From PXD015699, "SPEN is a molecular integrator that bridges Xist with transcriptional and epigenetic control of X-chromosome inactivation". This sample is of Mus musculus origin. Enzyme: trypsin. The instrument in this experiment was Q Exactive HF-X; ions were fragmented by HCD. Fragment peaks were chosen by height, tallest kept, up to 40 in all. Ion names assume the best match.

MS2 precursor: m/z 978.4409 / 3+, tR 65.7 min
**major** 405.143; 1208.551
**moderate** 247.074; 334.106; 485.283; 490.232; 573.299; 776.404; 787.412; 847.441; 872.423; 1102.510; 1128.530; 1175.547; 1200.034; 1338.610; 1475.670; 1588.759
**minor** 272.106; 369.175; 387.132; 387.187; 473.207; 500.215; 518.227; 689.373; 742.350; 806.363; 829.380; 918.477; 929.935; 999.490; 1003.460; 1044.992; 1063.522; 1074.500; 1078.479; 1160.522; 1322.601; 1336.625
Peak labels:
y5: 573.299
y8 +GNQ: 872.423
y9 +M: 1003.460
y10 +A: 1074.500
y11 +T: 1175.547
y12 +Y: 1338.610
y13 +H: 1475.670
y14 +L: 1588.759
y19++: 1044.992
y20++ +D: 1102.510
y22++ +PD: 1208.551
y24++ +DL: 1322.601
b4: 405.143
b5 +L: 518.227
y22-NH3++: 1200.034
b3-H2O: 272.106
b4-H2O: 387.132
b5-H2O: 500.215
a5: 490.232
MD internal: 247.074
SMD internal: 334.106
Top candidate: ASMDLPDDEGNTVLHYTAMGNQPEATR [firm]
Calculated monoisotopic mass: 2932.2967 Da
Precursor error: +1.4 ppm
Share of listed intensity explained: 65%
Bonds covered: 13 of 26
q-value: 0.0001
Protein's organism: Mus musculus
Residues the ladder does not order: A1-M3, P6-D7, E9-V13, G20-Q22, P23-R27